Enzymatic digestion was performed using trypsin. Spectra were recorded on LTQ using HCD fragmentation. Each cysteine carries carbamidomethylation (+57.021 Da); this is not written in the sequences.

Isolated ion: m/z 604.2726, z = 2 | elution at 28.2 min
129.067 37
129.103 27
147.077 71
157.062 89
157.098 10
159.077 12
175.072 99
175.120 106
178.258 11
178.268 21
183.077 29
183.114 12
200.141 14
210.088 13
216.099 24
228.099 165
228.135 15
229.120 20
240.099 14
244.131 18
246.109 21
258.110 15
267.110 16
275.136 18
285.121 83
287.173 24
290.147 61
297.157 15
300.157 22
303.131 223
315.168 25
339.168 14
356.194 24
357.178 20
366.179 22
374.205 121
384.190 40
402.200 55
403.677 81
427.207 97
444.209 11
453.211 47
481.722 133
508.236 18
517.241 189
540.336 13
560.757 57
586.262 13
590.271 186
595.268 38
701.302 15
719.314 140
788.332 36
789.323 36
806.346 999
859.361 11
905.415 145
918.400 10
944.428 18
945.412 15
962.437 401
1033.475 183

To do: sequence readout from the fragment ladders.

The neutral mass is 1206.531 Da for the 2+ precursor at m/z 604.2726.

For the y series, read from the C-terminus and start from water plus a proton (19.018):
y1 175.120: +156.102 = R
y2 290.147: +115.027 = D
y3 427.207: +137.060 = H
y4 590.271: +163.064 = Y
y5 719.314: +129.043 = E
y6 806.346: +87.032 = S
y7 905.415: +99.069 = V
y8 962.437: +57.022 = G
y9 1033.475: +71.038 = A
End of the y ladder to MH+: 174.06 = tentatively S + S

b ions: N-terminus first, starting mass one proton (1.007):
b2 175.072: +174.065 = tentatively S + S
b3 246.109: +71.037 = A
b4 303.131: +57.022 = G
b5 402.200: +99.069 = V
b ion 918.400: +516.200 = residues left unassigned
From the final b ion to the whole peptide (MH+ minus water): 271.13 = a gap that could be D + R

Together the steps give (174.065 Da)AGVSEYHDR, with each open stretch written as its mass.

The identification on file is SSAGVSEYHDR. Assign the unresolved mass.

- SS: calculated 174.064, observed 174.065
Whole peptide: calculated 1206.527 Da, measured 1206.531.

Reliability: 99%
Peak labels:
m/z 129.07: AG internal
m/z 129.10: GV-CO internal
m/z 147.08: a2
m/z 157.06: b2-H2O
m/z 157.10: GV internal
m/z 159.08: SA internal
m/z 175.07: b2
m/z 175.12: y1
m/z 216.10: SAG internal
m/z 228.10: b3-H2O
m/z 228.14: AGV internal
m/z 244.13: GVS internal
m/z 246.11: b3
m/z 275.14: a4
m/z 285.12: b4-H2O
m/z 290.15: y2
m/z 303.13: b4
m/z 315.17: SAGV internal
m/z 374.21: a5
m/z 384.19: b5-H2O
m/z 402.20: b5
m/z 403.68: y6^2+
m/z 427.21: y3
m/z 444.21: y7-H2O^2+
m/z 453.21: y7^2+
m/z 481.72: y8^2+
m/z 508.24: y9-H2O^2+
m/z 517.24: y9^2+
m/z 560.76: y10^2+
m/z 590.27: y4
m/z 595.27: parent-H2O^2+
m/z 701.30: y5-H2O
m/z 719.31: y5
m/z 788.33: y6-H2O
m/z 789.32: y6-NH3
m/z 806.35: y6
m/z 905.42: y7
m/z 918.40: b9
m/z 944.43: y8-H2O
m/z 945.41: y8-NH3
m/z 962.44: y8
m/z 1033.48: y9